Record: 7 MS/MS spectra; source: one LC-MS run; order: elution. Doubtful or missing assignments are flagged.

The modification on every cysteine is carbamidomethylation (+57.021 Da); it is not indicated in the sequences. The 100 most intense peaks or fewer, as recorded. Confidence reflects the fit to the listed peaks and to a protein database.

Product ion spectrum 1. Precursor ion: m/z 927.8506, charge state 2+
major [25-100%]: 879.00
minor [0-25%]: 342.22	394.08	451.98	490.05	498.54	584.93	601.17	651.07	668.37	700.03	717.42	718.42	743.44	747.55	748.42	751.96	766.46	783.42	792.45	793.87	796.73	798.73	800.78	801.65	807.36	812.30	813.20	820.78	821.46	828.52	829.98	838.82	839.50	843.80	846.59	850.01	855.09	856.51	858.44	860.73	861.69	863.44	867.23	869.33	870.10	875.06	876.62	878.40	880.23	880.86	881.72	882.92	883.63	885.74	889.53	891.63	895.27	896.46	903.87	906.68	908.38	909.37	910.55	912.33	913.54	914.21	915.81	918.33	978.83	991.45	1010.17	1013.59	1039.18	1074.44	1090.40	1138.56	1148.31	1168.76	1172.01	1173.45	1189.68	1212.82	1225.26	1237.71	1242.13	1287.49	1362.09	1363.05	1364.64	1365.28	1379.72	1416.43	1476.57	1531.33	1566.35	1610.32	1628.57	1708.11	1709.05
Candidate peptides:
1. GVS(+79.97)DEDT(+79.97)DEEKETLK	leaning
2. GVS(+79.97)DEDTDEEKET(+79.97)LK	doubtful
The site of the modification is ambiguous.
Source protein: Rab GTPase-activating protein 1 (Rabgap1, A2AWA9)
Protein's organism: Mus musculus
Matched peaks under the best match:
- precursor-H3PO4++, 879.00
- y12++, 766.46
- y13-H3PO4++, 800.78
- y13++, 850.01

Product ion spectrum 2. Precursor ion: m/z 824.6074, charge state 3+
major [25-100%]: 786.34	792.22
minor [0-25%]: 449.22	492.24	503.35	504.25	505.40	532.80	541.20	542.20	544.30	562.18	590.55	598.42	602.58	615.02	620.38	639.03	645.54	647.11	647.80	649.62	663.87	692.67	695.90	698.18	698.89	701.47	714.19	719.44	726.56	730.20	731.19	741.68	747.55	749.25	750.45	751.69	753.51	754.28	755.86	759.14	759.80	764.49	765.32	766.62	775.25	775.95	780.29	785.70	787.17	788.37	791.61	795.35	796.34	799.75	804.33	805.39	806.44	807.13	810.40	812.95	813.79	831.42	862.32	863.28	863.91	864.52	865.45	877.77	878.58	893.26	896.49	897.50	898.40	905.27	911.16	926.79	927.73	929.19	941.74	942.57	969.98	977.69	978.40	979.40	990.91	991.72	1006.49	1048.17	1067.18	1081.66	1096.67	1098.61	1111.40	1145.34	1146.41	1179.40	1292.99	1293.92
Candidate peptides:
1. (+42.01)-MHGHGGYDS(+79.97)DFS(+79.97)DDEQGGGSSK	fairly confident
2. (+42.01)-MHGHGGY(+79.97)DSDFS(+79.97)DDEQGGGSSK	doubtful
The site of the modification is ambiguous.
Mass error: -1.7 ppm
Source protein: Protein FRA10AC1 homolog (Fra10ac1, Q8BP78)
Protein's organism: Mus musculus
Residues whose order the peaks leave open: M1-F11, S12-D13, E15-Q16, G17-K22
Matched peaks under the best match:
- precursor-H3PO4+++, 792.22
- y6, 492.24
- b16++, 990.91
- y9, 864.52
- b11++, 663.87
- b14++, 862.32
- b15-H3PO4++, 877.77
- b13-H3PO4++, 755.86
- b10-H3PO4++, 541.20
- b16-H3PO4++, 941.74
- y9 iso1, 865.45

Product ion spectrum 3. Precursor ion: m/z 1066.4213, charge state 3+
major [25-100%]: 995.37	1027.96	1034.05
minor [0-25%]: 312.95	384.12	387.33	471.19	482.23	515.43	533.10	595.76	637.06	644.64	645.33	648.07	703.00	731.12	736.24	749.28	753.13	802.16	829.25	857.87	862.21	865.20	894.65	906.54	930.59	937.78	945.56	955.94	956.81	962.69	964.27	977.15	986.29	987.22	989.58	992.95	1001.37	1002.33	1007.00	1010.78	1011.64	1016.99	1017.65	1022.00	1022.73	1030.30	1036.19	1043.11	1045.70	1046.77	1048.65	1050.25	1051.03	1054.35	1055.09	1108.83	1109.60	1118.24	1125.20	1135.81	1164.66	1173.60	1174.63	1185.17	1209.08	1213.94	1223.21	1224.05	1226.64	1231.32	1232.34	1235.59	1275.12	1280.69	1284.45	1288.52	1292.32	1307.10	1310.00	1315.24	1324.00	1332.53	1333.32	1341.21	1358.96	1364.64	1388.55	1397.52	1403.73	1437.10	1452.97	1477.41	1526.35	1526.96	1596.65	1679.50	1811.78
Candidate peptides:
1. (-17.03)-QSNASS(+79.97)DVEVEEKETNVS(+79.97)KEDTDQEEK	tentative
2. (-17.03)-QSNAS(+79.97)SDVEVEEKETNVS(+79.97)KEDTDQEEK	doubtful
3. (-17.03)-QSNASS(+79.97)DVEVEEKETNVSKEDT(+79.97)DQEEK	doubtful
4. (-17.03)-QSNAS(+79.97)SDVEVEEKETNVSKEDT(+79.97)DQEEK	doubtful
The site of the modification is ambiguous.
Source protein: PC4 and SFRS1-interacting protein (Psip1, Q99JF8)
Protein's organism: Mus musculus
Matched peaks under the best match:
- precursor-H3PO4+++, 1034.05
- y16++, 995.37
- y20++, 1223.21
- y19++, 1173.60
- y13++, 802.16
- y10-H3PO4++, 595.76
- y15++, 930.59
- y17-H3PO4++, 1010.78
- b4, 384.12
- b26-H3PO4++, 1477.41
- y21++, 1280.69
- b22-H3PO4++, 1226.64
- b7-NH3, 736.24
- b26++, 1526.35
- b17-H3PO4, 1811.78
- b5, 471.19

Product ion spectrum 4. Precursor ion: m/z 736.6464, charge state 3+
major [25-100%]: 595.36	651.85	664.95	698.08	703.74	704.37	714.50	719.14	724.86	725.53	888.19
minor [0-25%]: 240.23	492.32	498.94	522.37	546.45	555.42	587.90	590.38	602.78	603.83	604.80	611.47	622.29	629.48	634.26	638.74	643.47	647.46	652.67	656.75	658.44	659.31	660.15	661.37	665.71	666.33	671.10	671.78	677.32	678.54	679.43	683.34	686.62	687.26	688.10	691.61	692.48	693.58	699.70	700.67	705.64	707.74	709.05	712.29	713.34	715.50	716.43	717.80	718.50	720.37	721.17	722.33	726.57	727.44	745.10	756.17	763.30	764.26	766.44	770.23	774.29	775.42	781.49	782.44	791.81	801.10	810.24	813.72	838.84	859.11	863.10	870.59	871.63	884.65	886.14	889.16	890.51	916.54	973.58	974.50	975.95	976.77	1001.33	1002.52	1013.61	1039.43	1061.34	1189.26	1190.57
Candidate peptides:
1. EKTGS(+79.97)PTPSNQLNDS(+79.97)PTFK	fairly confident
2. EKT(+79.97)GSPTPSNQLNDS(+79.97)PTFK	doubtful
The site of the modification is ambiguous.
Mass error: -0.5 ppm
Source protein: Histone-lysine N-methyltransferase SETD2 (Setd2, E9Q5F9)
Protein's organism: Mus musculus
Residues whose order the peaks leave open: E1-K2, T3-T7, P8-S9, N10-Q11, P16-K19
Matched peaks under the best match:
- precursor-H3PO4+++, 704.37
- y12++, 714.50
- y7, 888.19
- b11-H2O++, 595.36
- b12-H2O++, 651.85
- y8, 1001.33
- b13-H2O++, 709.05
- y7 iso1, 889.16
- b14++, 775.42
- y17++, 975.95
- y5, 659.31
- b7-H2O, 763.30
- y4, 492.32
- y10++, 622.29
- b7-H3PO4, 683.34
- y8 iso1, 1002.52
- y6, 774.29
- b11-H3PO4++, 555.42
- b7, 781.49
- b13++, 717.80

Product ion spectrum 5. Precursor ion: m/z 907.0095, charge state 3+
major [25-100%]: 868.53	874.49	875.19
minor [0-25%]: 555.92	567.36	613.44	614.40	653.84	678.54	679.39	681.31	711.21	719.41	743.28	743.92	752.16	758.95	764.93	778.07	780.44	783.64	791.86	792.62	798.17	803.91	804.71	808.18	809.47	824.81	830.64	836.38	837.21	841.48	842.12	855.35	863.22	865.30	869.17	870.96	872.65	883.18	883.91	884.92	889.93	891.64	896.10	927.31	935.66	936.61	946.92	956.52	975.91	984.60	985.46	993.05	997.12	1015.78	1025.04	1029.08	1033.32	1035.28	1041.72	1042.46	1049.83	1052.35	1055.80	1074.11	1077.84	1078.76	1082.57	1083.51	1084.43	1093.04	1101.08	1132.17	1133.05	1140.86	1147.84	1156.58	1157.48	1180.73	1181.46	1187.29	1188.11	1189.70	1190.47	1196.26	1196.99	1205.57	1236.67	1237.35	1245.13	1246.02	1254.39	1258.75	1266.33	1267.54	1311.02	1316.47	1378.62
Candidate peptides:
1. VIENT(+79.97)DGS(+79.97)EEEMDARDSDFNGTK	fairly confident
2. VIENT(+79.97)DGSEEEMDARDS(+79.97)DFNGTK	doubtful
The site of the modification is ambiguous.
Mass error: +0.9 ppm
Source protein: Myosin-11 (Myh11, O08638)
Protein's organism: Mus musculus
Residues whose order the peaks leave open: V1-I2, N4-D6, G7-S17, D18-G21, T22-K23
Matched peaks under the best match:
- precursor-H3PO4+++, 874.49
- y21-H2O++, 1245.13
- y21+++, 836.38
- y21-H3PO4+++, 803.91
- y19-H3PO4++, 1083.51
- b21++, 1236.67
- y17++, 984.60
- b14-H3PO4++, 791.86
- y20++, 1189.70
- y17-H3PO4++, 935.66
- b16-H3PO4++, 927.31
- y6, 681.31

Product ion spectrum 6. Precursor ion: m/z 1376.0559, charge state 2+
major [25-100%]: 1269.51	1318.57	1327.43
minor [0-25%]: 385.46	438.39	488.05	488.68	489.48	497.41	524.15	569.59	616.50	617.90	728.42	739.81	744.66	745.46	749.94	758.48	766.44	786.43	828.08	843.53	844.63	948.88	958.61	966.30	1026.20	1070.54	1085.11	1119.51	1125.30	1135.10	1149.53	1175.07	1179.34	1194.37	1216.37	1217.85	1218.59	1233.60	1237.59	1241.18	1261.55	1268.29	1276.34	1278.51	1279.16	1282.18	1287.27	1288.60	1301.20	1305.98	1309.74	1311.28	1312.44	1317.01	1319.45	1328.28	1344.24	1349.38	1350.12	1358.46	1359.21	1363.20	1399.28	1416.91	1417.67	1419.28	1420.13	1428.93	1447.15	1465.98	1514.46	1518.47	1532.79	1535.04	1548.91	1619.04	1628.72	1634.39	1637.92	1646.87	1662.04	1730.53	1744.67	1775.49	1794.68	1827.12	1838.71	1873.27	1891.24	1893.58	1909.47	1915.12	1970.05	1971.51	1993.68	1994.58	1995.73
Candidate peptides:
1. EAANEAGDS(+79.97)S(+79.97)QDEAEEDVKQITVR	fairly confident
Mass error: +0.6 ppm
Source protein: DNA-directed RNA polymerase III subunit RPC5 (Polr3e, Q9CZT4)
Protein's organism: Mus musculus
Residues whose order the peaks leave open: E1-A2, A3-D8, S9-D12, E13-E16, K19-R24
Matched peaks:
- y11-H2O, 1269.51
- precursor-H3PO4++, 1327.43
- y7, 843.53
- y8, 958.61
- y22++, 1276.34
- y16, 1993.68
- y6, 744.66
- y7 iso1, 844.63
- y12, 1416.91
- y6 iso1, 745.46

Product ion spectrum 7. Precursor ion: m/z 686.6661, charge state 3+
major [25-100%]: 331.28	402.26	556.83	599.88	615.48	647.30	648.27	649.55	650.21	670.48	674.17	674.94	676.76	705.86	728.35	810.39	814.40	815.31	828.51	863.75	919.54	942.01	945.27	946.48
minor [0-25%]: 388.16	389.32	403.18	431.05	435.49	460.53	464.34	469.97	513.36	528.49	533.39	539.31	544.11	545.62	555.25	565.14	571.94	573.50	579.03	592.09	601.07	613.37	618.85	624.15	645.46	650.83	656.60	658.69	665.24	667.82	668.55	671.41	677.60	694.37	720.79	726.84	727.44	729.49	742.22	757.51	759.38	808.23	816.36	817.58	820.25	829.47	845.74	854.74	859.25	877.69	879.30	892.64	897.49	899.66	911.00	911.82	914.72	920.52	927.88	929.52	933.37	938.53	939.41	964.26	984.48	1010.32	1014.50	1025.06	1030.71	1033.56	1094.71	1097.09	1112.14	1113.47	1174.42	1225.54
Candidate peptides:
1. LEGMLSQSVSSQYNMAGVR via the M+1 peak	fairly confident
Residues whose order the peaks leave open: L1-L5, S6-Q7, S8-V9
Matched peaks:
- b15++, 828.51
- b18++, 942.01
- y10++, 556.83
- y7, 810.39
- y4, 402.26
- y6, 647.30
- b16++, 863.75
- b12-H2O++, 615.48
- b13++, 705.86
- y3, 331.28
- b7, 759.38
- y5, 533.39
- b17++, 892.64
- y8, 938.53
- b10-H2O, 1014.50
- y14++, 757.51
- y4 iso1, 403.18
- y8 iso1, 939.41
- y9++, 513.36

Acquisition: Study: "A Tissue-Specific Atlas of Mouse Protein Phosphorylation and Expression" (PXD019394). organism=Mus musculus. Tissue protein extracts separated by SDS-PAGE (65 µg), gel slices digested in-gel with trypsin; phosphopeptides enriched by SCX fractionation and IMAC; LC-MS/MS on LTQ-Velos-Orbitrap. The sample: run type: fraction series; material: testis; extract: phosphopeptides, SCX-IMAC enrichment; fraction: 6. Protease: trypsin. Fragmentation technique: CID. MS2 resolution: low (0.5 m/z tolerance).